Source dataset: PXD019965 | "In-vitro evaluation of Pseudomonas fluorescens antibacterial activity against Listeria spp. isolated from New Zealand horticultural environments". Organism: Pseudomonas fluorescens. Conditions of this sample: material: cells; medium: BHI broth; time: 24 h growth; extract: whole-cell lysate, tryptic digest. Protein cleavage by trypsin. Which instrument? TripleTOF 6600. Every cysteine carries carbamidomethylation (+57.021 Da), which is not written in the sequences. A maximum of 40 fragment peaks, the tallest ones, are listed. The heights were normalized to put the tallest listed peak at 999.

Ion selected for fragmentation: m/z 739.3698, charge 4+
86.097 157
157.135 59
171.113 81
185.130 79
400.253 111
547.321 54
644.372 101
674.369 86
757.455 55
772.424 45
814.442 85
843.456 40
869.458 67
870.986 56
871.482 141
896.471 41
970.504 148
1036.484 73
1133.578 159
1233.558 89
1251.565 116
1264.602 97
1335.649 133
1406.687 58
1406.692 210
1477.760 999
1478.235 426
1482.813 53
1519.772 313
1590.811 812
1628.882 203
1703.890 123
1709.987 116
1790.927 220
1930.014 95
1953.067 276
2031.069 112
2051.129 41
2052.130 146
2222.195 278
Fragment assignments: {"y(4)": 400.253, "y(5)": 547.321, "y(8)": 869.458, "y(9)": 970.504, "y(10)": 1133.578, "y(11)": 1264.602, "y(12)": 1335.649, "y(13)": 1406.687, "y(14)": 1519.772, "y(15)": 1590.811, "y(16)": 1703.890, "y(17)": 1790.927, "b(2)": 171.113, "b(9)": 1036.484, "b(11)": 1251.565, "y(16)-H2O(2+)": 843.456, "b(11)-H2O": 1233.558, "IA-CO internal": 157.135, "IA internal": 185.130, "imm. L/I": 86.097}
Suggested sequence: IGKVFESCDQSIALAAMYTANHFPGVK, probability 0.99
Chemical formula: C132H204N34O39S2; Calculated mass: 2953.4466 Da; Matched intensity: 46%; Bonds covered: 14 of 26; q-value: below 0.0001; Observed mass: 2953.450 Da; Residues whose order the peaks leave open: I1-G2, K3-D9, A20-H22, P24-K27